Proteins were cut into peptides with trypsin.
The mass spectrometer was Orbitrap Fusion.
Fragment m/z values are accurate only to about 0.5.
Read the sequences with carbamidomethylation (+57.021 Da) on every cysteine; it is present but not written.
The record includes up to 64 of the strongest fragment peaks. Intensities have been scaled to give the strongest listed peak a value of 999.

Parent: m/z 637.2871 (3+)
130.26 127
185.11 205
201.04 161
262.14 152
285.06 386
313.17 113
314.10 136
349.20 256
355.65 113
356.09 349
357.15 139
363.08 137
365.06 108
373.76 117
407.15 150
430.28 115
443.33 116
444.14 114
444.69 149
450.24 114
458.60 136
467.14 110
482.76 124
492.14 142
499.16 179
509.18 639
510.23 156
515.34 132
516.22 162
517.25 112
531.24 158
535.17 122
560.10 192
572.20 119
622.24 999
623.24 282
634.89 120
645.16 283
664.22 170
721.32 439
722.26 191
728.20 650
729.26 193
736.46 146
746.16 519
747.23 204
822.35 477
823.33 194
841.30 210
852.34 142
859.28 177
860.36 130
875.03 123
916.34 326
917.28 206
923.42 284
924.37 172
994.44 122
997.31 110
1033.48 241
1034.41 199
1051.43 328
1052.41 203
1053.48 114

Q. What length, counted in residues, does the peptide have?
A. The peptide is 17 residues long.

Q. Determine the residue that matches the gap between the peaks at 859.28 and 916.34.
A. The interval measures 57.06 and matches glycine (G), residue mass 57.02.

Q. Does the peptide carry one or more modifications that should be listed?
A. Yes. Present: oxidation on M1.

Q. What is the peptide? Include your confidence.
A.
* M[Oxidation]HACETIGATTVICSDK: very high

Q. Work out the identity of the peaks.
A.
y2	262.14
b2	285.06
y3	349.20
b3	356.09
b6 2+	373.76
b7 2+	430.28
b8 2+	458.60
y4-NH3	492.14
y4	509.18
y4 isotope	510.23
b4	516.22
y5	622.24
y5 isotope	623.24
b5	645.16
y6	721.32
y6 isotope	722.26
b6-H2O	728.20
b6-H2O isotope	729.26
b6	746.16
b6 isotope	747.23
y7	822.35
y7 isotope	823.33
b7-H2O	841.30
b7	859.28
b8	916.34
b8 isotope	917.28
y8	923.42
y8 isotope	924.37
y9	994.44
y10	1051.43
y10 isotope	1052.41

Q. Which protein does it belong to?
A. Calcium-translocating P-type ATPase, PMCA-type (Tery_4809, Q10VG7), residues 409 to 425.